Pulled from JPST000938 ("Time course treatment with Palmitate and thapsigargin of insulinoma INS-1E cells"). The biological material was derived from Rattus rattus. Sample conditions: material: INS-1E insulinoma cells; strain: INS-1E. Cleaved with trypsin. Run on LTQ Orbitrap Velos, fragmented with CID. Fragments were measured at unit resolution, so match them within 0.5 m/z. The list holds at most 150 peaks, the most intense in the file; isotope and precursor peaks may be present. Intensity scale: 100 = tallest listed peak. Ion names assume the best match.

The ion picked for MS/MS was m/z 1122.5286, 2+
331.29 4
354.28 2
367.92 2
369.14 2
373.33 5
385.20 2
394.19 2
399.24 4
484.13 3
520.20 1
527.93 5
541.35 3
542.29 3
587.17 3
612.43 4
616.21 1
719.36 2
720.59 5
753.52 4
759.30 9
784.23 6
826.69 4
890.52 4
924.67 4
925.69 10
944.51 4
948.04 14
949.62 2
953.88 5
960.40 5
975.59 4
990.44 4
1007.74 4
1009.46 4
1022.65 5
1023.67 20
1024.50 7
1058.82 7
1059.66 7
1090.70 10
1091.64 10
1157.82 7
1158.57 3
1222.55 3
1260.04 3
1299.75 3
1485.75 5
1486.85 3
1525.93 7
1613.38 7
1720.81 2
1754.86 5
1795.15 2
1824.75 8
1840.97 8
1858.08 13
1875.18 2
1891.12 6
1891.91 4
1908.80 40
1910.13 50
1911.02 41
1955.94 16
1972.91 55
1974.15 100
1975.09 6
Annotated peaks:
- b2-H2O, 542.29
- y7, 759.30
- b5-H2O, 890.52
- b6, 1023.67
- b6+i, 1024.50
- b8, 1299.75
- b10, 1485.75
- b10+i, 1486.85
- y16 or b14-NH3, 1840.97
- b14, 1858.08
- b15-NH3, 1955.94
- b15, 1972.91
Putative peptide: [iTRAQ8plex]-VRGQYDEM[Oxidation]GESVADDPR, probability 0.90
Elemental formula: C85[13C]7H146N27[15N]O35S
Mass error: -0.2 ppm
Share of listed intensity explained: 24%
Backbone bonds with an ion: 5 of 16
Measured neutral mass: 2243.043 Da
Residues whose order the peaks leave open: V1-D6, E7-M8, G9-E10, S11-D14, P16-R17